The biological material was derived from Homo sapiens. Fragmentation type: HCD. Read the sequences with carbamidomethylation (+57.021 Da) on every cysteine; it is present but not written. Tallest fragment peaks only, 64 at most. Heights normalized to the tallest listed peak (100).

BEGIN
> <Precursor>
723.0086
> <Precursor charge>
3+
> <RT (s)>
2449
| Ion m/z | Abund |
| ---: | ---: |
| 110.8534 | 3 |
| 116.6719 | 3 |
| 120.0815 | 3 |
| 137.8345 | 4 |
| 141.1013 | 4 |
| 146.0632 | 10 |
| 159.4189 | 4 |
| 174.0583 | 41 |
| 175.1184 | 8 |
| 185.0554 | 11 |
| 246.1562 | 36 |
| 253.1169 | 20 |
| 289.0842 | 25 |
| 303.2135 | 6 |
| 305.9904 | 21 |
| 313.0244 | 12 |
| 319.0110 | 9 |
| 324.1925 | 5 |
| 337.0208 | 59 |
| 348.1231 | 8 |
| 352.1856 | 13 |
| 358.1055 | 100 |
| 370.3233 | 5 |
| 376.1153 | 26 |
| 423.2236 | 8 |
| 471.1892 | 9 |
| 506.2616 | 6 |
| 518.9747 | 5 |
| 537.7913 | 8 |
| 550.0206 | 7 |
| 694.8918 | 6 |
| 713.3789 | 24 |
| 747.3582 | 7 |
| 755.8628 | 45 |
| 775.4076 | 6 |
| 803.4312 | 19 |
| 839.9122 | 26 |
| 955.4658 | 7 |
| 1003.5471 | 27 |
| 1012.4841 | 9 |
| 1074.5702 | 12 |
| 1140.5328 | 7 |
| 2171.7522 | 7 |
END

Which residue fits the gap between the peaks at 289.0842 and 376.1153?
Spacing 87.0311 -> serine (S), residue mass 87.0320.

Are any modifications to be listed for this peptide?
The answer is yes: acetylation on the N-terminus.

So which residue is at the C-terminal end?
R, arginine.

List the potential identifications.
(ac)-MDSIPAPSSVQGHNLTEDAR (confidence 0.99)

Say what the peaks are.
146.0632 is a1; 174.0583 is b1; 175.1184 is y1; 246.1562 is y2; 289.0842 is b2; 348.1231 is a3; 358.1055 is b3-H2O; 376.1153 is b3; 471.1892 is b4-H2O; 747.3582 is y14-NH3++; 755.8628 is y14++; 839.9122 is y16++; 955.4658 is y8; 1012.4841 is y9; 1140.5328 is y10

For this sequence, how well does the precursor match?
Computed m/z 723.0077, giving +1.3 ppm error.

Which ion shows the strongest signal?
The peak at m/z 358.1055 belongs to b3-H2O, i.e. the first 3 residues (MDS), charge 1+ after loss of water.